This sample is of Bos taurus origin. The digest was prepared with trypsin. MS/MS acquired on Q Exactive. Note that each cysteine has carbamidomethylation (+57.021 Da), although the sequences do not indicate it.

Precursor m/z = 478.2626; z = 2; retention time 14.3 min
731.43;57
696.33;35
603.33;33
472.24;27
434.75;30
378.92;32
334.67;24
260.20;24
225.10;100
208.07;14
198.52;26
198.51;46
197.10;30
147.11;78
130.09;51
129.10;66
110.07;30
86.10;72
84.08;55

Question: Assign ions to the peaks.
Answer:
147.11  y1
260.20  y2
603.33  y5
731.43  y6
434.75  y7++
225.10  b2
696.33  b6
129.10  y1-H2O
130.09  y1-NH3
197.10  a2
472.24  internal KDEV
84.08  imm. K-NH3
86.10  imm. L/I
110.07  imm. H

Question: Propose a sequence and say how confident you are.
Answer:
- SHKDEVIK: 99%

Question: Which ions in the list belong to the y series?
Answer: y1, y2, y5, y6 and y7.

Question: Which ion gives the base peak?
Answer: m/z 225.10 corresponds to b2, i.e. the first 2 residues (SH), charge 1+.